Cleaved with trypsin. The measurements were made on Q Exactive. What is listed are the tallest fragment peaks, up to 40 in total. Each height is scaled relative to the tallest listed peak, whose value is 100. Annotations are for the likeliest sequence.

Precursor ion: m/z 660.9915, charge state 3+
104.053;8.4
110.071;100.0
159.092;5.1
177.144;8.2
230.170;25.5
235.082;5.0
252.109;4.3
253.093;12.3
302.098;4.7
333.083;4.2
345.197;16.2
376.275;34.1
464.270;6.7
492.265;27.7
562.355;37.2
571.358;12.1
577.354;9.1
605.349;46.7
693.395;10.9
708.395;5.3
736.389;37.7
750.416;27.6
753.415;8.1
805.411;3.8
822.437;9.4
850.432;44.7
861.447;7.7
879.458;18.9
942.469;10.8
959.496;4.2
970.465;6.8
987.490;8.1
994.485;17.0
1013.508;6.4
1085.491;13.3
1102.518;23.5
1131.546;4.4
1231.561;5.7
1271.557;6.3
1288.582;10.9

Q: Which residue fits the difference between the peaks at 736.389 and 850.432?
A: The separation is 114.043, consistent with asparagine (N) at residue mass 114.043.

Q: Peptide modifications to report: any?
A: Yes, the peptide bears a TMT 6/10/11-plex tag on the N-terminus and a TMT 6/10/11-plex tag on K12.

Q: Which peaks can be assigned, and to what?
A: 376.28: y1, 562.36: y2, 693.40: y3, 750.42: y4, 879.46: y5, 994.49: y6, 1131.55: y7, 345.20: b1, 492.27: b2, 605.35: b3, 736.39: b4, 850.43: b5, 987.49: b6, 1102.52: b7, 1231.56: b8, 1288.58: b9, 861.45: y5-H2O, 970.47: b6-NH3, 1085.49: b7-NH3, 1271.56: b9-NH3, 464.27: a2, 577.35: a3, 708.40: a4, 822.44: a5, 959.50: a6, 252.11: internal NH, 253.09: internal HD, 302.10: internal DEG, 104.05: M immonium, 110.07: H immonium, 159.09: W immonium, 230.17: cleaved tag

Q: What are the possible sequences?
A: (+229.16)-DFLMNHDEGMWK(+229.16) 99%

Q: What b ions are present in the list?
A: b1, b2, b3, b4, b5, b6, b7, b8 and b9.

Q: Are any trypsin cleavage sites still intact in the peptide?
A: It has none.

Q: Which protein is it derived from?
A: Cytosolic protein (G0Y31_07045, A0A6G4N4Y9), residues 151 to 162 (not unique: other genes encoding it, 13).